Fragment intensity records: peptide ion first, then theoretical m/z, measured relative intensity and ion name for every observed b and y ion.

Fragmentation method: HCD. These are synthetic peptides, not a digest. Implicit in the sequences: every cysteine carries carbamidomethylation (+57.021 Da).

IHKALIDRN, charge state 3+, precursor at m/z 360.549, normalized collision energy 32
• '251.150': 25 b2
• '289.162': 39 y2
• '404.189': 98 y3
• '450.282': 35 b4
• '483.778': 22 y8²⁺
• '517.273': 72 y4
• '630.357': 17 y5
• '701.394': 100 y6
• '829.489': 51 y7

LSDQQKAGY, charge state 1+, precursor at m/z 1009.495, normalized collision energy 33
• '201.123': 17 b2
• '316.150': 17 b3
• '438.235': 93 y4
• '444.209': 58 b4
• '566.293': 16 y5
• '572.267': 53 b5
• '694.352': 11 y6
• '700.362': 25 b6
• '771.400': 100 b7
• '809.379': 8 y7
• '828.421': 29 b8

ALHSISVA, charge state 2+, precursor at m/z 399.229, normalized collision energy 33
• '185.128': 4 b2
• '189.123': 20 y2
• '322.187': 100 b3
• '409.219': 77 b4
• '522.303': 20 b5
• '609.336': 61 b6
• '708.404': 2 b7

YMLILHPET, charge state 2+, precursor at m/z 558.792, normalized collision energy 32
• '120.066': 3 y1
• '249.108': 2 y2
• '295.111': 79 b2
• '346.161': 77 y3
• '408.195': 20 b3
• '477.260': 4 y8²⁺
• '483.220': 39 y4
• '521.279': 3 b4
• '596.304': 28 y5
• '709.388': 39 y6
• '771.422': 1 b6
• '822.472': 100 y7
• '953.512': 20 y8

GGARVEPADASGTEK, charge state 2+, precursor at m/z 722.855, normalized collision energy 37
• '147.113': 27 y1
• '186.087': 1 b3
• '276.155': 18 y2
• '334.180': 3 b7²⁺
• '342.188': 11 b4
• '369.698': 3 b8²⁺
• '377.203': 12 y3
• '427.212': 13 b9²⁺
• '434.225': 15 y4
• '441.257': 5 b5
• '462.730': 13 b10²⁺
• '506.246': 4 b11²⁺
• '521.257': 14 y5
• '534.757': 2 b12²⁺
• '570.299': 46 b6
• '585.281': 1 b13²⁺
• '592.294': 23 y6
• '667.352': 1 b7
• '707.321': 4 y7
• '738.389': 13 b8
• '778.358': 2 y8
• '853.416': 100 b9
• '875.411': 17 y9
• '924.453': 23 b10
• '1004.453': 3 y10
• '1011.485': 14 b11
• '1068.507': 20 b12
• '1103.521': 3 y11
• '1169.555': 9 b13
• '1298.597': 12 b14

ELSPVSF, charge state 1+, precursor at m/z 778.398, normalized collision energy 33
• '166.086': 5 y1
• '243.134': 11 b2
• '253.118': 36 y2
• '330.166': 12 b3
• '352.187': 7 y3
• '427.219': 6 b4
• '449.239': 100 y4
• '526.287': 7 b5
• '536.271': 20 y5

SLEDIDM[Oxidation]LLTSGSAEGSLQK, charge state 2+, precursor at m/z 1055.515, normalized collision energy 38
• '147.113': 12 y1
• '201.123': 100 b2
• '275.171': 36 y2
• '330.166': 27 b3
• '388.255': 32 y3
• '445.193': 70 b4
• '475.287': 25 y4
• '532.309': 71 y5
• '558.277': 13 b5
• '661.352': 31 y6
• '673.304': 18 b6
• '732.389': 28 y7
• '819.421': 21 y8
• '820.339': 4 b7
• '876.442': 44 y9
• '963.474': 46 y10
• '1046.507': 12 b9
• '1064.522': 70 y11
• '1177.606': 30 y12
• '1290.690': 12 y13

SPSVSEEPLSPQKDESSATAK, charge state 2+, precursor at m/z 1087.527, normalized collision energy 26
• '371.193': 11 b4
• '477.267': 11 y5
• '587.267': 12 b6
• '716.310': 58 b7
• '794.397': 14 y15²⁺
• '858.918': 12 y16²⁺
• '902.434': 11 y17²⁺
• '926.447': 28 b9
• '995.484': 47 y19²⁺
• '1013.479': 24 b10
• '1014.474': 17 b20²⁺
• '1161.575': 48 y11
• '1248.607': 26 y12
• '1458.743': 100 y14
• '1481.712': 15 b14
• '1587.786': 18 y15
• '1803.861': 15 y17
• '1855.856': 11 b18

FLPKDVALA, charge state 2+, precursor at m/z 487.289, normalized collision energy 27
• '203.139': 19 y2
• '261.160': 32 b2
• '357.213': 33 y7²⁺
• '386.224': 4 b7²⁺
• '601.334': 1 b5
• '616.366': 2 y6
• '700.403': 7 b6
• '713.419': 100 y7
• '771.440': 68 b7
• '884.524': 7 b8

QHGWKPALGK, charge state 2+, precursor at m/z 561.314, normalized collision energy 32
• '147.113': 28 y1
• '204.134': 63 y2
• '266.125': 22 b2
• '317.218': 26 y3
• '319.164': 3 b5²⁺
• '323.146': 7 b3
• '388.255': 7 y4
• '428.756': 5 y8²⁺
• '485.308': 100 y5
• '488.262': 17 b9²⁺
• '497.285': 62 y9²⁺
• '509.226': 5 b4
• '613.403': 28 y6
• '799.482': 15 y7
• '856.504': 95 y8
• '918.494': 4 b8
• '975.516': 5 b9
• '993.563': 3 y9

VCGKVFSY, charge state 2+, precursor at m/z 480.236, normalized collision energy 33
• '182.081': 100 y1
• '260.106': 38 b2
• '269.113': 58 y2
• '317.128': 4 b3
• '416.182': 11 y3
• '430.702': 16 y7²⁺
• '445.223': 98 b4
• '515.250': 12 y4
• '544.291': 12 b5
• '643.345': 9 y5
• '691.360': 12 b6
• '700.366': 75 y6
• '778.392': 8 b7
• '860.397': 73 y7

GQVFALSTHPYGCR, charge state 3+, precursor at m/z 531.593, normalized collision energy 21
• '186.087': 41 b2
• '285.156': 17 b3
• '432.224': 2 b4
• '445.701': 2 y7²⁺
• '489.217': 9 y8²⁺
• '503.261': 2 b5
• '545.759': 13 y9²⁺
• '581.277': 29 y10²⁺
• '616.345': 1 b6
• '652.287': 4 y5
• '654.811': 100 y11²⁺
• '704.346': 82 y12²⁺

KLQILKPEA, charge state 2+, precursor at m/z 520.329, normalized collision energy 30
• '219.098': 3 y2
• '242.186': 34 b2
• '316.150': 100 y3
• '370.245': 16 b3
• '399.740': 2 y7²⁺
• '411.284': 9 b7²⁺
• '444.245': 29 y4
• '456.282': 2 y8²⁺
• '475.805': 23 b8²⁺
• '483.329': 28 b4
• '557.329': 21 y5
• '596.413': 32 b5
• '670.413': 21 y6
• '724.508': 28 b6
• '798.472': 33 y7
• '911.556': 22 y8